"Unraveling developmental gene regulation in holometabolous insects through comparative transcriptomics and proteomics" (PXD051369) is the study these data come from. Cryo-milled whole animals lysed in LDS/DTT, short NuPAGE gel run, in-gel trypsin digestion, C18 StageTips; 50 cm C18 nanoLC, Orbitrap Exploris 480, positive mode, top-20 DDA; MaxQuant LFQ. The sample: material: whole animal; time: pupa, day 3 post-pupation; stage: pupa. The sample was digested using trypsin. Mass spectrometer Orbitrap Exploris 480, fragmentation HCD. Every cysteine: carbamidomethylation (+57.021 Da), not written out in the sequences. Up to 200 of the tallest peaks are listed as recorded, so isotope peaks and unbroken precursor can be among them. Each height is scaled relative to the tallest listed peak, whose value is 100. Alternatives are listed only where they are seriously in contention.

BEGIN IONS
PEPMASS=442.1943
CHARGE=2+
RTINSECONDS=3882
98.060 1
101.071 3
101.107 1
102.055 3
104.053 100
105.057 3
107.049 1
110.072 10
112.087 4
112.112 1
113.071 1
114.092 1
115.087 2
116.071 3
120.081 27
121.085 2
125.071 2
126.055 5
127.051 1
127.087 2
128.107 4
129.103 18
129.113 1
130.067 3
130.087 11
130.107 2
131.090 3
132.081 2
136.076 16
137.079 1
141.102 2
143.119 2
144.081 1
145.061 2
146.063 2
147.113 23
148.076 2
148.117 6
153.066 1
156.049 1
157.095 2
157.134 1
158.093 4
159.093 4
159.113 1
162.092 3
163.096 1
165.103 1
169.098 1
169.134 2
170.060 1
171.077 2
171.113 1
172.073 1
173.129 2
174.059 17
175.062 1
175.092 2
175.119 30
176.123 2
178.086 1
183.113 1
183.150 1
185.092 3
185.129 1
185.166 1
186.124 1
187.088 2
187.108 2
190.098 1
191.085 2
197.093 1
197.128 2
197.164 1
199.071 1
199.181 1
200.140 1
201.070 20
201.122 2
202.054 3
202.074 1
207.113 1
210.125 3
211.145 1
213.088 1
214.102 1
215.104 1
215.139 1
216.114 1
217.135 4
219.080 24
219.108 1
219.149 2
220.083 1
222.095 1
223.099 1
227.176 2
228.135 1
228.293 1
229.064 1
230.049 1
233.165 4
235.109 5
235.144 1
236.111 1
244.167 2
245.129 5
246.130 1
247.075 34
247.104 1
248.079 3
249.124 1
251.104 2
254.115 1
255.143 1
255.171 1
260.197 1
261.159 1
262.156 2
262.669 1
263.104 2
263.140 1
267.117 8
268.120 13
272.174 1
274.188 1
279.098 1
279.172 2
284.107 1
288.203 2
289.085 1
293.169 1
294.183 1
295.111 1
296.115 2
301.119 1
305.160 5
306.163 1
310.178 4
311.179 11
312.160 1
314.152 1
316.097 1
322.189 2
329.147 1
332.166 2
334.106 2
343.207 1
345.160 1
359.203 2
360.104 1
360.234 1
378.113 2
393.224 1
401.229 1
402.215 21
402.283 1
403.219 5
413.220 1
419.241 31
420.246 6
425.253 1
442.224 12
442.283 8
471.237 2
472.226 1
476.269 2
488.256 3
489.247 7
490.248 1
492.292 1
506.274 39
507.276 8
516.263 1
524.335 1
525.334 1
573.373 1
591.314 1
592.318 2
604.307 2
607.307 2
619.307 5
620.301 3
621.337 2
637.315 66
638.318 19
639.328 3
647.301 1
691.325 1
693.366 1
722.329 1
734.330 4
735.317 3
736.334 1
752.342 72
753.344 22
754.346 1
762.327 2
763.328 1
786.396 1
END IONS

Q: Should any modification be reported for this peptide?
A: No reportable modification.

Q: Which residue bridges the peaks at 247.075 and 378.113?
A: Taking the difference yields 131.038, in agreement with methionine (M), residue mass 131.040.

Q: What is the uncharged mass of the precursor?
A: 882.374 Da, calculated as (m/z − 1.00728) × 2.

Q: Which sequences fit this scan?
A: MDMSPFR
Assignment confidence: 0.99

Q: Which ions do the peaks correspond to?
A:
104.053,immonium M
752.342,y(6)
637.315,y(5)
506.274,y(4)
247.075,b(2)
419.241,y(3)
175.119,y(1)
120.081,immonium F
219.080,a(2)
753.344,y(6) isotope
402.215,y(3)-NH3
638.318,y(5) isotope
507.276,y(4) isotope
489.247,y(4)-NH3
420.246,y(3) isotope
245.129,y(4)-NH3++
619.307,y(5)-H2O
305.160,y(2)-NH3
403.219,y(3)-NH3 isotope
158.093,y(1)-NH3
734.330,y(6)-H2O
112.087,immonium R-NH3
105.057,immonium M isotope
735.317,y(6)-NH3
185.092,internal SP
248.079,b(2) isotope
322.189,y(2)
121.085,immonium F isotope
334.106,internal DMS
378.113,b(3)
176.123,y(1) isotope
754.346,y(6) 2nd isotope
316.097,internal DMS-H2O
401.229,y(3)-H2O
490.248,y(4)-NH3 isotope
220.083,a(2) isotope
360.104,b(3)-H2O
306.163,y(2)-NH3 isotope
129.113,immonium R
229.064,b(2)-H2O

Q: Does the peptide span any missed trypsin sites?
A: It has none.

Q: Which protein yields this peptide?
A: Apolipophorins (A0A8R2AHC4), residues 2948 to 2954 (shared; other genes: 2).

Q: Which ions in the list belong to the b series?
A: b2 and b3.

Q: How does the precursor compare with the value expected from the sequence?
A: Error +1.4 ppm vs. calculated m/z 442.1937.